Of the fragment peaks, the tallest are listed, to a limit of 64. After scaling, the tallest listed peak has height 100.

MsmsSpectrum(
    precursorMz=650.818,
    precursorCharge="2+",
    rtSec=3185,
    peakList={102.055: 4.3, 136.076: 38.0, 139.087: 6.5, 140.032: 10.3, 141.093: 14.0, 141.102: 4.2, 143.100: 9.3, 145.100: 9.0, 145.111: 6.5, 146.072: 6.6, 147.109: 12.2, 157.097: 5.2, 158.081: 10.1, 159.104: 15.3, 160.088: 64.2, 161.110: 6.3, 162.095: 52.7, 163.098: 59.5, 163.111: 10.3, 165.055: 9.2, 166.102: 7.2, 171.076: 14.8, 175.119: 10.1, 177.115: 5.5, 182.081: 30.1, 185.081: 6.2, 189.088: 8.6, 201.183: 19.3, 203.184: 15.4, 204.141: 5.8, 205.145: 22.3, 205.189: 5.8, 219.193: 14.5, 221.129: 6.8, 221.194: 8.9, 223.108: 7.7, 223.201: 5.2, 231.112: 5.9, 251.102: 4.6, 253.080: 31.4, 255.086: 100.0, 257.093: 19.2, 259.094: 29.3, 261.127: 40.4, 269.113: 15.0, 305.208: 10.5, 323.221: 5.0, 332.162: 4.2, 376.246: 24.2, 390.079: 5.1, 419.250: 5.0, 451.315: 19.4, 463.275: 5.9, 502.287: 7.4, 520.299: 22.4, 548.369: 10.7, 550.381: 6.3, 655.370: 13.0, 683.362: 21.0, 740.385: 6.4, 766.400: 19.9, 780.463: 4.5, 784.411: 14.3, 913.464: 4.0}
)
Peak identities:
- 182.08: y1 +Y
- 269.11: y2 +S
- 376.25: b1 +(+304.21)-A
- 463.28: b2 +S
- 520.30: b3 +G
- 683.36: b4 +Y
- 784.41: b5 +T
- 251.10: y2-H2O
- 502.29: b3-H2O
- 766.40: b5-H2O
- 913.46: b6-H2O
- 655.37: a4
- 136.08: imm(Y)
- 305.21: tag ion
Candidate sequences:
* (+304.21)-ASGYTFTSY	confident, 99%
PTMs: an iTRAQ 8-plex tag on the N-terminus
Calculated monoisotopic mass: 1299.6290 Da
Share of listed intensity explained: 23%
Bonds covered: 7 of 8
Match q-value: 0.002
Termini: one end was not made by the enzyme

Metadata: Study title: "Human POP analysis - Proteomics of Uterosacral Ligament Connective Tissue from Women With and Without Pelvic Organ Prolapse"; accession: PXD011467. The biological source of the sample is Homo sapiens. The sample: material: uterosacral ligament connective tissue. Proteolysis: trypsin. Mass spectrometer used: Q Exactive.